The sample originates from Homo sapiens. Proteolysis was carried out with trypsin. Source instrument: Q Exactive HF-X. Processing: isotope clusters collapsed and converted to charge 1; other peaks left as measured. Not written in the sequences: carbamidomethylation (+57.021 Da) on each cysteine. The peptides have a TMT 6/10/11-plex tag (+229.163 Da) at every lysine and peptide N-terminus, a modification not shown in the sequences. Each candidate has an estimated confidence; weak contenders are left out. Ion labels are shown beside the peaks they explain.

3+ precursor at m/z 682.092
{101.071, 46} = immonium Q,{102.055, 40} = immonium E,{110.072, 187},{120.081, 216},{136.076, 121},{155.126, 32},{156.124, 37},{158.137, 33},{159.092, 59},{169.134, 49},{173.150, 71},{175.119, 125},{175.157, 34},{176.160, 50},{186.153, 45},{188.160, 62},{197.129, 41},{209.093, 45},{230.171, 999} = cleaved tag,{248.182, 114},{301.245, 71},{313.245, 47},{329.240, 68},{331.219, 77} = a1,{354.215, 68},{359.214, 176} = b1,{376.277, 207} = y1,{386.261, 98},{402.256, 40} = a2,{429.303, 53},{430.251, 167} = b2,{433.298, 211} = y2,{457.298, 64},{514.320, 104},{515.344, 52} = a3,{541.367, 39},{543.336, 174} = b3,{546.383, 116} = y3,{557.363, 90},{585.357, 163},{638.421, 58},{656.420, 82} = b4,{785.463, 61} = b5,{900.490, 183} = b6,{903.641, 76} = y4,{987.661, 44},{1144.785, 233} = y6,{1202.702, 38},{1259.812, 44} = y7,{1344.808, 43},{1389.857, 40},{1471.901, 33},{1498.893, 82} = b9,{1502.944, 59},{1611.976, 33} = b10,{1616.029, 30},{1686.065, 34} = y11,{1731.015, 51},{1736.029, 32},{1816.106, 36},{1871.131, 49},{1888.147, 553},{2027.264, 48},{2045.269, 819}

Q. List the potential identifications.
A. EAILEDLQKIGK
Conf.: 99%

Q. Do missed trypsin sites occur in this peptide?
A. 1: after K9.